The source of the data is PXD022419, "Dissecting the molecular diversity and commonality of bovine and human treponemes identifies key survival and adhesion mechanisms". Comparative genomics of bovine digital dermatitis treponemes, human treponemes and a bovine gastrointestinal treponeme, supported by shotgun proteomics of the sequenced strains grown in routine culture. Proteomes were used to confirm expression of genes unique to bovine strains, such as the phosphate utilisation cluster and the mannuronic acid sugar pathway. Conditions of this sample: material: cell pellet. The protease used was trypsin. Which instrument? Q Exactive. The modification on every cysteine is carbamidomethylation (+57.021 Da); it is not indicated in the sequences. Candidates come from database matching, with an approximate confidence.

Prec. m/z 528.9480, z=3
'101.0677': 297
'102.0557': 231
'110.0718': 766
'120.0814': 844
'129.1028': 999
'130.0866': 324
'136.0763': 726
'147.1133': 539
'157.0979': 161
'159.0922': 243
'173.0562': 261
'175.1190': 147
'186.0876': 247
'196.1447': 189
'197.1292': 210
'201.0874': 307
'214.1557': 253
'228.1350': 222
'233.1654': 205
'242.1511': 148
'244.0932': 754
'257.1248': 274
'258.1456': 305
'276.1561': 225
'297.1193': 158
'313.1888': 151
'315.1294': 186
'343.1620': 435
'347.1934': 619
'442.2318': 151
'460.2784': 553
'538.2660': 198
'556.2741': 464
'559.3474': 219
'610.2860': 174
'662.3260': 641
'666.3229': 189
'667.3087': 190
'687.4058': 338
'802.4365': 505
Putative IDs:
#1 QIAENAGVDGAVIAEK, almost certain, 99%
Molecular formula: C67H113N19O25 | Mass error: +4.2 ppm | Bond coverage: 11 of 15 | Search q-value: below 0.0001 | Observed mass: 1583.822 Da | Order not shown by the fragments: Q1-I2, A6-V8, G10-A11
Assignments:
'101.0677': 297 unassigned
'102.0557': 231 imm(E)
'110.0718': 766 unassigned
'120.0814': 844 unassigned
'129.1028': 999 y1-H2O
'130.0866': 324 y1-NH3
'136.0763': 726 unassigned
'147.1133': 539 y1
'157.0979': 161 unassigned
'159.0922': 243 unassigned
'173.0562': 261 unassigned
'175.1190': 147 unassigned
'186.0876': 247 unassigned
'196.1447': 189 unassigned
'197.1292': 210 unassigned
'201.0874': 307 unassigned
'214.1557': 253 a2
'228.1350': 222 internal-AGV
'233.1654': 205 unassigned
'242.1511': 148 b2
'244.0932': 754 internal-DGA
'257.1248': 274 unassigned
'258.1456': 305 y2-H2O
'276.1561': 225 y2
'297.1193': 158 internal-AEN-H2O
'313.1888': 151 b3
'315.1294': 186 internal-AEN
'343.1620': 435 internal-AGVD
'347.1934': 619 y3
'442.2318': 151 b4
'460.2784': 553 y4
'538.2660': 198 b5-H2O
'556.2741': 464 b5
'559.3474': 219 y5
'610.2860': 174 b6-NH3
'662.3260': 641 unassigned
'666.3229': 189 b7-H2O
'667.3087': 190 b7-NH3
'687.4058': 338 y7
'802.4365': 505 y8